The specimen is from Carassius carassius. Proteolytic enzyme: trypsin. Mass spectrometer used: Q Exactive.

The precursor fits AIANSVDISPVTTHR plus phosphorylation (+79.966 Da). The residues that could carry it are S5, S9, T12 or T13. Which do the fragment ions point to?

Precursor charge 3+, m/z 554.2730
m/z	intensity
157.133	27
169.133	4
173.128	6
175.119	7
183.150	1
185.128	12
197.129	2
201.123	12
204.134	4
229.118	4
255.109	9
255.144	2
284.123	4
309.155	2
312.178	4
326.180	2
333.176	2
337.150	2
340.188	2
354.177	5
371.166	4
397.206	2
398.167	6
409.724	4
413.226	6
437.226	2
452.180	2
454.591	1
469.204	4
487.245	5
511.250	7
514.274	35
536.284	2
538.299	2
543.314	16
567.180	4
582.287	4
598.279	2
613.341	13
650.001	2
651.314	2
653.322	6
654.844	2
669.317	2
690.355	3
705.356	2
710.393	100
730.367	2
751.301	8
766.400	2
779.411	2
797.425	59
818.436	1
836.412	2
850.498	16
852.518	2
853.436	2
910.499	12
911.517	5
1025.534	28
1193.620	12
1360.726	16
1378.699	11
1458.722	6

With the modification at S5, the peptide reads AIANS[+79.9663]VDISPVTTHR. Looking at b7 at 751.301, y7 at 797.425 and y9 at 1025.534, the match is with S5, not with S9. S5, not T12, is consistent with y4 at 514.274, y6 at 710.393 and y7 at 797.425. Modification at S5 explains y4 at 514.274, y6 at 710.393 and y7 at 797.425; modification at T13 does not.

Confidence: very strong, 99%
Annotated peaks: 157.133 a2, 169.133 int(PV-CO), 173.128 int(IS-CO), 175.119 y1, 185.128 b2, 197.129 int(PV), 201.123 int(IS), 229.118 int(DI), 312.178 y2, 413.226 y3, 514.274 y4, 536.284 int(PVTTH), 538.299 b6-H3PO4, 613.341 y5, 653.322 b7-H3PO4, 710.393 y6, 751.301 b7, 779.411 y7-H2O, 797.425 y7, 853.436 b9-H3PO4, 1025.534 y9, 1193.620 y11-H3PO4, 1378.699 y13-H3PO4